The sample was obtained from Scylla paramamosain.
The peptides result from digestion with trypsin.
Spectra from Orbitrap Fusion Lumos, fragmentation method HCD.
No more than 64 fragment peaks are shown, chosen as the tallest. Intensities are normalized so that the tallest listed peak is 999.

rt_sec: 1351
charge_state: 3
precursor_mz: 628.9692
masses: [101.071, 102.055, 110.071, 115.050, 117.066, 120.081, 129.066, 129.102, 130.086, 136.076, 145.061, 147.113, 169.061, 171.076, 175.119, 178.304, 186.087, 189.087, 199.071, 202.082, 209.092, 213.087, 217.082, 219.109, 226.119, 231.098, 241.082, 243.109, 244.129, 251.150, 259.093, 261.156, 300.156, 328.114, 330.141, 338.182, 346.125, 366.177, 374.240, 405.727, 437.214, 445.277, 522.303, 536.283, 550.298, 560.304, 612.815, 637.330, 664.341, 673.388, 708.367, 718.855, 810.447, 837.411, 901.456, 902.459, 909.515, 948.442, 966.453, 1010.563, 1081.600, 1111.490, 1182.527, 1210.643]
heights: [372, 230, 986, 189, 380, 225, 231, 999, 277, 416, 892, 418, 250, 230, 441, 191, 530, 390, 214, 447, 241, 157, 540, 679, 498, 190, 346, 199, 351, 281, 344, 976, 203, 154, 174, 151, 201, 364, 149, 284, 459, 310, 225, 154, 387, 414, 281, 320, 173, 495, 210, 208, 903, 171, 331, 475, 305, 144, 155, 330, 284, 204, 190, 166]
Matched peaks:
mz,ion
147.113,y1
261.156,y2
374.240,y3
445.277,y4
560.304,y5
673.388,y6
810.447,y7
405.727,y7(2+)
909.515,y8
1010.563,y9
1081.600,y10
1210.643,y11
145.061,b2
202.082,b3
330.141,b4
129.102,y1-H2O
130.086,y1-NH3
244.129,y2-NH3
117.066,a2
243.109,int(GGQ)
300.156,int(LDA)
328.114,int(SEE-H2O)
338.182,int(TVH)
346.125,int(SEE)
366.177,int(HLD)
437.214,int(HLDA)
101.071,immonium Q
102.055,immonium E
110.071,immonium H
Plausible peptides: {"SGGQSEEEATVHLDAINK": "very strong"}
Mods: none; Elemental formula: C77H125N23O32; Monoisotopic mass: 1883.8861 Da; Mass error: -0.2 ppm; Share of listed intensity explained: 54%; Bonds covered: 14 of 17; Species: Scylla paramamosain; Precursor neutral mass: 1883.886 Da; Specificity: one end was not made by the enzyme; Order taken from the database: S1-G2, S5-E7